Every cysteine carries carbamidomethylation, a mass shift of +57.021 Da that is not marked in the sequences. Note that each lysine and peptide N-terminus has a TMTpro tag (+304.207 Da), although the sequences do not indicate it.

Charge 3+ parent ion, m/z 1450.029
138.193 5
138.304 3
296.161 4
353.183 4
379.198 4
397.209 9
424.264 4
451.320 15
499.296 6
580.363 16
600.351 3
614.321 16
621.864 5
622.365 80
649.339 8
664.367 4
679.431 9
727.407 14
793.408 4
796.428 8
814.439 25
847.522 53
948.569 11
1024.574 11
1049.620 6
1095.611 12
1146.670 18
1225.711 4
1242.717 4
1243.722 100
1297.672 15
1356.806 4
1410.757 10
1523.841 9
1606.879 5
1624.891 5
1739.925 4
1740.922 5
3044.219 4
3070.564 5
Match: GHDLSPLASDILTNTS[Phospho]GSM[Oxidation]DEGDDYLPPTTPAVEK [35%]; GHDLSPLASDILTNTSGS[Phospho]M[Oxidation]DEGDDYLPPTTPAVEK [35%]; GHDLSPLASDILTNT[Phospho]SGSM[Oxidation]DEGDDYLPPTTPAVEK [25%]
Positional isomers that this scan does not fully resolve.
Protein: Microtubule-associated protein 2 (Map2, P20357) | Protein positions: 722-756 | Taxon: Mus musculus
Fragment ions (top candidate):
451.320: y1+
580.363: y2+
679.431: y3+
847.522: y5+
424.264: y5++
948.569: y6+
1049.620: y7+
1146.670: y8+
1243.722: y9+
622.365: y9++
1356.806: y10+
499.296: b2+
614.321: b3+
727.407: b4+
814.439: b5+
1024.574: b7+
1095.611: b8+
1297.672: b10+
649.339: b10++
1410.757: b11+
1523.841: b12+
1624.891: b13+
1225.711: y9-H2O+
796.428: b5-H2O+
1606.879: b13-H2O+
296.161: int. PPT
397.209: int. PPTT

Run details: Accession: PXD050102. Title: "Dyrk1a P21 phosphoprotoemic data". The sample material stems from Mus musculus. Sample details: material: whole brain; time: postnatal day 21; extract: phosphopeptide immunoaffinity enrichment. Digested with trypsin. Which instrument and fragmentation? Orbitrap Fusion and HCD.